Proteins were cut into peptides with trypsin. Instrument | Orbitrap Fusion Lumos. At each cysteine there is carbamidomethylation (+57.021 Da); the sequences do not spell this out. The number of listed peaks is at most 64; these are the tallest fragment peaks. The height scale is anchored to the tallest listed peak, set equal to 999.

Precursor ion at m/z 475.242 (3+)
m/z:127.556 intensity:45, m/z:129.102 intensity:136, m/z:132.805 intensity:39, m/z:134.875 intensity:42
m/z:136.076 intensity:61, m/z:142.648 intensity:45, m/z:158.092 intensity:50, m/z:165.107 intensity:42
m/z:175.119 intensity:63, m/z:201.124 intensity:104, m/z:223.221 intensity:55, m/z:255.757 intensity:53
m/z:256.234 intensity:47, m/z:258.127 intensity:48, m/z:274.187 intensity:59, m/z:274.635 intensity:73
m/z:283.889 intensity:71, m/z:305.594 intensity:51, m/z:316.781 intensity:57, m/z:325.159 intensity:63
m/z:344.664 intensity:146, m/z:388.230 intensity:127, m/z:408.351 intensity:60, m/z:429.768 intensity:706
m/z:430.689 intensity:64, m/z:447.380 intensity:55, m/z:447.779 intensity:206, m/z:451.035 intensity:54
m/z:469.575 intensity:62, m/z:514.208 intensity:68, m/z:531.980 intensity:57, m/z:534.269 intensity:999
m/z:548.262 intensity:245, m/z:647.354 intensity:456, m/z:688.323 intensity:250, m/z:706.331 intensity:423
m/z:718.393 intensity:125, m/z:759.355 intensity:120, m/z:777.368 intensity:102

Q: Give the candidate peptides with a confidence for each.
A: {"RVYDLAGTCNVR": "almost certain, 99%"}

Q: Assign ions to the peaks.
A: imm. Y at 136.076, y1-17 at 158.092, y1 at 175.119, y2 at 274.187, y4^2 at 274.635, y5^2 at 325.159, y6-18^2 at 344.664, y3 at 388.230, b4 at 534.269, y4 at 548.262, b5 at 647.354, y6-18 at 688.323, y6 at 706.331, b6 at 718.393, y7-18 at 759.355, y7 at 777.368

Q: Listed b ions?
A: b4, b5 and b6.